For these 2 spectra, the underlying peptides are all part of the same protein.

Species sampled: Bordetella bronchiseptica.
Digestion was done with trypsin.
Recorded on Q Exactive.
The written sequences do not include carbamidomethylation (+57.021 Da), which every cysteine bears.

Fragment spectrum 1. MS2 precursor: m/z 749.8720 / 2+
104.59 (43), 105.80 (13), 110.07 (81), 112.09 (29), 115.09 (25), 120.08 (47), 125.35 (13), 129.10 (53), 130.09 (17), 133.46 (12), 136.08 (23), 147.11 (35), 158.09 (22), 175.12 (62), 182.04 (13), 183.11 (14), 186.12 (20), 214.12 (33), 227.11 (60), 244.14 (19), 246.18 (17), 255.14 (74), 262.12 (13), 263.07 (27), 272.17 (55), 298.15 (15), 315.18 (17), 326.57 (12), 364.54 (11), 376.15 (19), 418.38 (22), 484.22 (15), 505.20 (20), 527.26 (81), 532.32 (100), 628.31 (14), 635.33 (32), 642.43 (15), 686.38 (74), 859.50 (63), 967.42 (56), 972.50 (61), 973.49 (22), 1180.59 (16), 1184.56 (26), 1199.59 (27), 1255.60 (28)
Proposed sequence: SRAPDTHSDFIPR (confidence 99%)
Ion assignments:
104.59 43 ?
105.80 13 ?
110.07 81 imm. H
112.09 29 imm. R-NH3
115.09 25 ?
120.08 47 imm. F
125.35 13 ?
129.10 53 ?
130.09 17 ?
133.46 12 ?
136.08 23 ?
147.11 35 ?
158.09 22 y(1)-NH3
175.12 62 y(1)
182.04 13 ?
183.11 14 ?
186.12 20 ?
214.12 33 ?
227.11 60 b(2)-NH3
244.14 19 b(2)
246.18 17 ?
255.14 74 y(2)-NH3
262.12 13 ?
263.07 27 ?
272.17 55 y(2)
298.15 15 b(3)-NH3
315.18 17 b(3)
326.57 12 ?
364.54 11 ?
376.15 19 ?
418.38 22 ?
484.22 15 b(9)^2+
505.20 20 ?
527.26 81 b(5)
532.32 100 y(4)
628.31 14 b(6)
635.33 32 ?
642.43 15 ?
686.38 74 ?
859.50 63 ?
967.42 56 b(9)
972.50 61 y(8)
973.49 22 ?
1180.59 16 ?
1184.56 26 y(10)
1199.59 27 ?
1255.60 28 y(11)

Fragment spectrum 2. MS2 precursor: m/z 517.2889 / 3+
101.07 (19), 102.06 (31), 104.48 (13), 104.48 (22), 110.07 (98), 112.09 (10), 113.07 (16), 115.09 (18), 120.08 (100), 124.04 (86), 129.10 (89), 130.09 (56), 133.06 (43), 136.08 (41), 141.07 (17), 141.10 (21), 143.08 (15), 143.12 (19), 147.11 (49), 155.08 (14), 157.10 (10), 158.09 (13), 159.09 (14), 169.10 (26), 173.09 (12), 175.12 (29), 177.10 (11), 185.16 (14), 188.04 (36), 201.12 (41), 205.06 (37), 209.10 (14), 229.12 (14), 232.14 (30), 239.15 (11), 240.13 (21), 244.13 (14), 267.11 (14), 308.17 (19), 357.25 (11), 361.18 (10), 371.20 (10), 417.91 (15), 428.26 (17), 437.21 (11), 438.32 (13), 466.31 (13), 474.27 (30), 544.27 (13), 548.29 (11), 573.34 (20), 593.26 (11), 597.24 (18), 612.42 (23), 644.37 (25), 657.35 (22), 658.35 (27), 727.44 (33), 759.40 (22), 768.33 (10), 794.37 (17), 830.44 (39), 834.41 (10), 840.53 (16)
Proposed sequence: VAHECILDVRPLK (confidence 99%)
Ion assignments:
101.07 19 ?
102.06 31 imm. E
104.48 13 ?
104.48 22 ?
110.07 98 imm. H
112.09 10 imm. R-NH3
113.07 16 ?
115.09 18 ?
120.08 100 ?
124.04 86 ?
129.10 89 y(1)-H2O
130.09 56 y(1)-NH3
133.06 43 ?
136.08 41 ?
141.07 17 ?
141.10 21 ?
143.08 15 ?
143.12 19 a(2)
147.11 49 y(1)
155.08 14 ?
157.10 10 ?
158.09 13 ?
159.09 14 ?
169.10 26 ?
173.09 12 ?
175.12 29 ?
177.10 11 ?
185.16 14 ?
188.04 36 ?
201.12 41 ?
205.06 37 ?
209.10 14 ?
229.12 14 ?
232.14 30 ?
239.15 11 ?
240.13 21 ?
244.13 14 ?
267.11 14 ?
308.17 19 b(3)
357.25 11 y(3)
361.18 10 ?
371.20 10 int. DVR
417.91 15 ?
428.26 17 ?
437.21 11 b(4)
438.32 13 ?
466.31 13 int. VRPL
474.27 30 ?
544.27 13 ?
548.29 11 ?
573.34 20 ?
593.26 11 ?
597.24 18 b(5)
612.42 23 y(5)
644.37 25 ?
657.35 22 ?
658.35 27 ?
727.44 33 y(6)
759.40 22 ?
768.33 10 ?
794.37 17 ?
830.44 39 ?
834.41 10 ?
840.53 16 y(7)
Probable co-eluting peptide: GM[Oxidation]ADAVLEGR, charge 2, m/z 517.75; its peaks: y(1) at 175.12, b(2) at 205.06, y(2) at 232.14, y(3) at 361.18, y(4) at 474.27, y(5) at 573.34, y(6) at 644.37, y(7) at 759.40, y(8) at 830.44

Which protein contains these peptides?
Glycine dehydrogenase (decarboxylating) (gcvP, Q7WP29).

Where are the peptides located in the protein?
SRAPDTHSDFIPR (2-14), VAHECILDVRPLK (805-817).

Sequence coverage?
Together they cover 26 out of 954 residues (3%).